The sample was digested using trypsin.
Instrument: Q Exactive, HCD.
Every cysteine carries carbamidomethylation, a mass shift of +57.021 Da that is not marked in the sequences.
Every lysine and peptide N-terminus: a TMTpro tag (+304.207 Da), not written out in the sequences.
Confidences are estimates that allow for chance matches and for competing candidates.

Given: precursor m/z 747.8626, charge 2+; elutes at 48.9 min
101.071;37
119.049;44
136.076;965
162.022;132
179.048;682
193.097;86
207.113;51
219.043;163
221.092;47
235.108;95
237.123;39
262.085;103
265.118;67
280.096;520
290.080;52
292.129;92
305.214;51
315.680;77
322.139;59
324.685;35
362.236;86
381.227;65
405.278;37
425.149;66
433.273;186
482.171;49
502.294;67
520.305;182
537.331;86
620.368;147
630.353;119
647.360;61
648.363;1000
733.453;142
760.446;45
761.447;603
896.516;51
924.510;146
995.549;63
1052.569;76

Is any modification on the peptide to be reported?
Modifications to report: none.

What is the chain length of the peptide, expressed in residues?
Residues: 11.

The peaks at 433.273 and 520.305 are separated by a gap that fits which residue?
Observed 87.032, residue mass 87.032, matched to serine (S).

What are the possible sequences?
GASQIYAGYTC
Est. probability: 0.99

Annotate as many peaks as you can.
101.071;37 [imm. Q]
119.049;44 [n/a]
136.076;965 [imm. Y]
162.022;132 [n/a]
179.048;682 [y1+]
193.097;86 [GY-CO internal]
207.113;51 [YA-CO internal]
219.043;163 [n/a]
221.092;47 [GY internal]
235.108;95 [YA internal]
237.123;39 [YT-CO internal]
262.085;103 [y2-H2O+]
265.118;67 [YT internal]
280.096;520 [y2+]
290.080;52 [n/a]
292.129;92 [YAG internal]
305.214;51 [cleaved tag]
315.680;77 [n/a]
322.139;59 [GYT internal]
324.685;35 [n/a]
362.236;86 [b1+]
381.227;65 [n/a]
405.278;37 [a2+]
425.149;66 [y3-H2O+]
433.273;186 [b2+]
482.171;49 [y4-H2O+]
502.294;67 [b3-H2O+]
520.305;182 [b3+]
537.331;86 [n/a]
620.368;147 [a4+]
630.353;119 [b4-H2O+]
647.360;61 [n/a]
648.363;1000 [b4+]
733.453;142 [a5+]
760.446;45 [n/a]
761.447;603 [b5+]
896.516;51 [a6+]
924.510;146 [b6+]
995.549;63 [b7+]
1052.569;76 [b8+]

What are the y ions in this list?
y1 and y2.

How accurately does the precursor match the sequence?
Taking 747.8645 as the calculated m/z, the error equals -2.6 ppm.